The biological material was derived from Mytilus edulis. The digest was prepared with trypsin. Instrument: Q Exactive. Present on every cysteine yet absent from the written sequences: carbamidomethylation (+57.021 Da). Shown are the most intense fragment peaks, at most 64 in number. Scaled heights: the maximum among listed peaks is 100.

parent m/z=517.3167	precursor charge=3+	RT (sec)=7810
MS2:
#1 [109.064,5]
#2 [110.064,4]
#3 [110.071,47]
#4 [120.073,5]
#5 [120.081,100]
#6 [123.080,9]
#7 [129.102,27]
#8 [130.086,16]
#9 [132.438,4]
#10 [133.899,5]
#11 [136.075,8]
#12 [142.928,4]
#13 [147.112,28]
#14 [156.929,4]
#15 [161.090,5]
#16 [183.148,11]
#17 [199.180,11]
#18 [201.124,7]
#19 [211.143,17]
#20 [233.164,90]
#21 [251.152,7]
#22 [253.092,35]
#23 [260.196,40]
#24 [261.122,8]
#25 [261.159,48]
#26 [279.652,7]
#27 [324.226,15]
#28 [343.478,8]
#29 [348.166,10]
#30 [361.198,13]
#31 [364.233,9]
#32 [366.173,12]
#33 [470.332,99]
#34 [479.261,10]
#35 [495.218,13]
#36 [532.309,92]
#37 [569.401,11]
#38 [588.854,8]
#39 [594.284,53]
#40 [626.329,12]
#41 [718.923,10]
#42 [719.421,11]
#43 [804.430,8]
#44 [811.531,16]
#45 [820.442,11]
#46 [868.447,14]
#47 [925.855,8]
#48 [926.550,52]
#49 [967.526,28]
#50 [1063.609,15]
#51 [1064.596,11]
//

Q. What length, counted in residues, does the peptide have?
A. Length: 13 residues.

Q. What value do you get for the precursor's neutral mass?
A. M = (m/z − 1.00728) × 3 = 1548.928 Da.

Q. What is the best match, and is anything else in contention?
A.
1. IFLIHDLEVPLLK, almost certain

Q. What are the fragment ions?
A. [(120.081, "Imm-F"), (470.332, "y4"), (532.309, "y9++"), (233.164, "a2"), (926.550, "y8"), (261.159, "b2"), (110.071, "Imm-H"), (260.196, "y2"), (253.092, "HD internal"), (147.112, "y1"), (129.102, "y1-H2O"), (211.143, "PL internal"), (811.531, "y7"), (130.086, "y1-NH3"), (1063.609, "y9"), (324.226, "PLL internal"), (495.218, "HDLE internal"), (366.173, "IHD internal"), (569.401, "y5"), (719.421, "y12++ iso1"), (183.148, "PL-CO internal"), (718.923, "y12++"), (479.261, "LIHD internal"), (364.233, "LIH internal"), (588.854, "y10++"), (251.152, "IH internal")]

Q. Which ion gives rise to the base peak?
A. The ion Imm-F gives the peak at m/z 120.081; it corresponds to the immonium ion of phenylalanine.

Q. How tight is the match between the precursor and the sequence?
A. The theoretical m/z is 517.3166, which gives an error of +0.2 ppm.